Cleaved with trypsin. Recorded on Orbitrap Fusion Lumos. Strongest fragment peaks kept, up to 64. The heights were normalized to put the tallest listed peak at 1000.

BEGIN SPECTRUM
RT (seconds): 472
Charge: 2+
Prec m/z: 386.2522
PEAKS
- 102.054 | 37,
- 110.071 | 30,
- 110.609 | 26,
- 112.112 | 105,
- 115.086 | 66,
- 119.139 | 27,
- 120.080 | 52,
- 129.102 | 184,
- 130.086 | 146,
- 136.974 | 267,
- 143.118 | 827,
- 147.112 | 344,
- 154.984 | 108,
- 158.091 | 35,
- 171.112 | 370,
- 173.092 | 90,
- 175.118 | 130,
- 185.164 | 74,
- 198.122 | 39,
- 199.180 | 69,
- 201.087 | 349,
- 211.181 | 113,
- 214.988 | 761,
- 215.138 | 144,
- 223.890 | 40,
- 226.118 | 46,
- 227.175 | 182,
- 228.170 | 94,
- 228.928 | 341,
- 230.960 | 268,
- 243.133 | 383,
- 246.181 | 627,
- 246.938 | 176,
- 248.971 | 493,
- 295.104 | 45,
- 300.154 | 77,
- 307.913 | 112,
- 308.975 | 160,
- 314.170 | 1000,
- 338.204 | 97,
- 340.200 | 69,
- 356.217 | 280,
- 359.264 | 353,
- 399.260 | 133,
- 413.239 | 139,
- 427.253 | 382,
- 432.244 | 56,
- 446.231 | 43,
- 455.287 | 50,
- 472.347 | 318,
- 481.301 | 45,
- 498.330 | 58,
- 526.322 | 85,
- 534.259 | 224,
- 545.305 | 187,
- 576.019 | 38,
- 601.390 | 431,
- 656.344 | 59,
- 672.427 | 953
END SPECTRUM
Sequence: VAELLVK, 0.99
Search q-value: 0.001
Precursor neutral mass: 770.490 Da
Fragment ions: 314.17: AEL internal, 672.43: y6, 143.12: a2, 246.18: y2, 601.39: y5, 427.25: AELL internal, 171.11: b2, 359.26: y3, 147.11: y1, 472.35: y4, 356.22: ELL internal, 129.10: y1-18, 130.09: y1-17, 413.24: b4, 338.20: ELL-18 internal, 228.17: y2-18, 526.32: b5, 300.15: b3, 498.33: a5, 455.29: ELLV internal, 102.05: E immonium